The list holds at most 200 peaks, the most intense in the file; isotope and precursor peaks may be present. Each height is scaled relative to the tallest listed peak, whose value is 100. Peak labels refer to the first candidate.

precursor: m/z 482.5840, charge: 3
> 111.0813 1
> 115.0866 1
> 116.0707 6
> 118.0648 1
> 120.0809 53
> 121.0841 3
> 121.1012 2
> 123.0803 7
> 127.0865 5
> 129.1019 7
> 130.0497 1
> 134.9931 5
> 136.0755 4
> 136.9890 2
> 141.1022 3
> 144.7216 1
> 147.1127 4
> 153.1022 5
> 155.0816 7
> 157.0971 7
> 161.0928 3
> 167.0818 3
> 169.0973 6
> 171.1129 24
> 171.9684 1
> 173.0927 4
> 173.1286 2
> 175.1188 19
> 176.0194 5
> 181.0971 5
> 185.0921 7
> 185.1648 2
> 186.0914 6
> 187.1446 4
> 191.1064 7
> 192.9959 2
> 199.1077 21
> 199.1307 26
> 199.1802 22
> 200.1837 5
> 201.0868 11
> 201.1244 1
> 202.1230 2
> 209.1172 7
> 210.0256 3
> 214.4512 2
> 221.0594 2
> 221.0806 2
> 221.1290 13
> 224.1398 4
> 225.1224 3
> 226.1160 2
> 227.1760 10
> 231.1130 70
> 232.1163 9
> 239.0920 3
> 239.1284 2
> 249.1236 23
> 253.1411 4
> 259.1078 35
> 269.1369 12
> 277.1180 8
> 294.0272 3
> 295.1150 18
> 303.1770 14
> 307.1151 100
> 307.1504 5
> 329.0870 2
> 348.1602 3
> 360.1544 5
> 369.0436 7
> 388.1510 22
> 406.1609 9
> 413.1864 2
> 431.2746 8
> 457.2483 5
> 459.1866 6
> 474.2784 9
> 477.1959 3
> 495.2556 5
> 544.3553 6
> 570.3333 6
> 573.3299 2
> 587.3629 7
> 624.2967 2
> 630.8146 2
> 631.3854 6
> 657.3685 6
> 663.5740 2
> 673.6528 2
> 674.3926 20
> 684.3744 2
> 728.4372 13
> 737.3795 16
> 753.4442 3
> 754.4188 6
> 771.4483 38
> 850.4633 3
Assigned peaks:
mz,ion
120.0809,immonium F
121.0841,immonium F 13C
175.1188,y(1)
249.1236,a(2)
259.1078,b(2)-18
277.1180,b(2)
303.1770,y(2)
388.1510,b(3)-18
406.1609,b(3)
457.2483,y(3)-17
459.1866,b(4)-18
474.2784,y(3)
477.1959,b(4)
570.3333,y(4)-17
587.3629,y(4)
657.3685,y(5)-17
674.3926,y(5)
754.4188,y(6)-17
771.4483,y(6)
ID: EFEAPTPSLK(carb)QR
Confidence: 90%
Alternatives: nothing close
Calculated monoisotopic mass: 1444.7310 Da; Intensity explained: 33%; Cleavages seen: 9 of 11; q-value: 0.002; From protein: Phycobiliprotein ApcE (apcE, P28035); Location: 236-247; Taxon: Synechococcus sp.; Residues the ladder does not order: E1-F2, P5-T6

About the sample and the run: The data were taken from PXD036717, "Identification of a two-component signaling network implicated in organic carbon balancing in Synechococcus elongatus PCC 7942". Sample species: Synechococcus elongatus PCC 7942 = FACHB-805. Sample conditions: strain: PCC 7942; material: cells; genotype: sucrose export strain (CscB-SPS); extract: streptavidin-enriched biotinylated proteins; comparison: RpaA-APEX2 bait versus parent strain without fusion. The digest was prepared with trypsin. Note that the instrument was Q Exactive. Multiply charged fragments may be listed at their singly charged m/z, since the data were charge-deconvoluted.